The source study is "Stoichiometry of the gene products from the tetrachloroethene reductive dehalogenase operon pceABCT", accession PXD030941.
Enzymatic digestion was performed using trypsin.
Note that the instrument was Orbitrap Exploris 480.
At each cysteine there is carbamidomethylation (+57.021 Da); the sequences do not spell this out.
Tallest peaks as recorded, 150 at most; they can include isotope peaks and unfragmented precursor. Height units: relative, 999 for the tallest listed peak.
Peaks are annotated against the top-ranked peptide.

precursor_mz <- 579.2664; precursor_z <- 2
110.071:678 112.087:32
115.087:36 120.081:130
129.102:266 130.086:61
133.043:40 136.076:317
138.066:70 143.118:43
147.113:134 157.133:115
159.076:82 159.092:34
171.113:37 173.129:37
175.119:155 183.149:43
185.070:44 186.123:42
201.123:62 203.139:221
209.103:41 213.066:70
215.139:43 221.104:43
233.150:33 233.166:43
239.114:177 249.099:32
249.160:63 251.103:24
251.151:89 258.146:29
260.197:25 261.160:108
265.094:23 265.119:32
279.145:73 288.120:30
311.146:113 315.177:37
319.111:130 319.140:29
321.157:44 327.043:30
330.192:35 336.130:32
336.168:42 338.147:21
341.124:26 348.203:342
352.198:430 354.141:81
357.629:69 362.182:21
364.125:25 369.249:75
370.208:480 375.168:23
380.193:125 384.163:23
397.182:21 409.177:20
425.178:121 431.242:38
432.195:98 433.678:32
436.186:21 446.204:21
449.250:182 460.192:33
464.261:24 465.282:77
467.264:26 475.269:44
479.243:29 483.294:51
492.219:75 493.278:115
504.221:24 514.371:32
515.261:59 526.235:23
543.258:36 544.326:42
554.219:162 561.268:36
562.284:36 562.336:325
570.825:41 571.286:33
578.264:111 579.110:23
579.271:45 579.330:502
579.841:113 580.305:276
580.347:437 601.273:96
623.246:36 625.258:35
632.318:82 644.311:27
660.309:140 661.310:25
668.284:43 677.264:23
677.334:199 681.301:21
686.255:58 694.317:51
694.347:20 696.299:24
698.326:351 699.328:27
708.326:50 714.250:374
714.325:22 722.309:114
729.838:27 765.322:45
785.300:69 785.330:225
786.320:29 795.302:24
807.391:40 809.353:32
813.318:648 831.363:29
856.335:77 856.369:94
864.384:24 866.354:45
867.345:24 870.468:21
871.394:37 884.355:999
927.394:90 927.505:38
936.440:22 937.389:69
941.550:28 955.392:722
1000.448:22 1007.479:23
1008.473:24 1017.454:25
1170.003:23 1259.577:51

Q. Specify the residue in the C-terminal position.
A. A = alanine.

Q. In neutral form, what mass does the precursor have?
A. M = (m/z − 1.00728) × 2 = 1156.518 Da.

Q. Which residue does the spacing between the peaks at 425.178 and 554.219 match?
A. A gap of 129.041 fits glutamate (E), residue mass 129.043.

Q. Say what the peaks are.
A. Imm-H 110.071, Imm-C(cam) 133.043, y2 203.139, b3-H2O 336.130, internal-EHA 338.147, b3 354.141, b6²⁺ 357.629, a4 397.182, b4 425.178, b8-H2O²⁺ 433.678, b5 554.219, a6 686.255, b6 714.250, b7-H2O 795.302, b7 813.318, b8 884.355, a9 927.394, b9-H2O 937.389, b9 955.392

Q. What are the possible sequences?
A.
* SEHAECVAALA [confident]

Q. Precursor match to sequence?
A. Referenced to the computed m/z of 579.2664, the error is 0.0 ppm.

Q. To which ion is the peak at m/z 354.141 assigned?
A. m/z: 354.141 | Ion: b3 | Description: the first 3 residues (SEH), charge 1+